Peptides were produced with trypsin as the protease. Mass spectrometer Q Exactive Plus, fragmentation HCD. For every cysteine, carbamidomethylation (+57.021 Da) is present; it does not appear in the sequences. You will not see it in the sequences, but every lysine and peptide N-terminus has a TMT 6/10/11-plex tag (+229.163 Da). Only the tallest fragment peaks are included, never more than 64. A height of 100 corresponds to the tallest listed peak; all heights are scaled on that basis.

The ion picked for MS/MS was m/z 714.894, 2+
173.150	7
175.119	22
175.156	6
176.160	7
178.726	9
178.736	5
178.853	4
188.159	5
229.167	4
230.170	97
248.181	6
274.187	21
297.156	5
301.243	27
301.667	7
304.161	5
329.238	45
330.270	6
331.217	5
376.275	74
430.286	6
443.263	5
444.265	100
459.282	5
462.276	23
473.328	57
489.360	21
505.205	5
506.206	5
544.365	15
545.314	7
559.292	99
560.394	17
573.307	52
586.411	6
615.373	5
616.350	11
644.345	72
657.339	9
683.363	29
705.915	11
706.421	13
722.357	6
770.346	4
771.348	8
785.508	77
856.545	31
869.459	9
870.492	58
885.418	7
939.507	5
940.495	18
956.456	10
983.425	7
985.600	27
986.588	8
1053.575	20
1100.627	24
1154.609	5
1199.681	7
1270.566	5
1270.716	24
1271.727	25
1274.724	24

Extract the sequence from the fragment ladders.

For precursor m/z 714.894 and charge 2+: neutral mass 1427.773 Da.

y series read C-terminus first; origin at water plus a proton (19.018):
y1 376.275: +357.257 = K(+229.16)
y2 473.328: +97.053 = P
y3 544.365: +71.037 = A
y5 870.492: +326.127 = possibly Y + Y
The last y ion falls 558.29 short of MH+, which corresponds to an open gap

From a start of one proton (1.007), the b ions read from the N-terminal end:
b1 329.238: +328.231 = V with the terminal +229.16
b2 444.265: +115.027 = D
b3 559.292: +115.027 = possibly D
b4 722.357: +163.065 = Y
b5 885.418: +163.061 = Y
b6 956.456: +71.038 = A
The gap from the last b ion to the whole peptide (MH+, less water) is 454.31, which corresponds to a gap that could be K(+229.16) + P

From these steps alone: VD<115.027>YYAPK.

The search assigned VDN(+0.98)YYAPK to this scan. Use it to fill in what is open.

115.027: N(+0.98), 115.027 by calculation
Whole peptide: calculated 1427.770 Da, measured 1427.773.

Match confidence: 0.99
Fragment matches: y1 at 376.275, y2 at 473.328, y3 at 544.365, y5 at 870.492, b1 at 329.238, b2 at 444.265, b3 at 559.292, b4 at 722.357, b5 at 885.418, b6 at 956.456, a1 at 301.243, whole tag at 230.170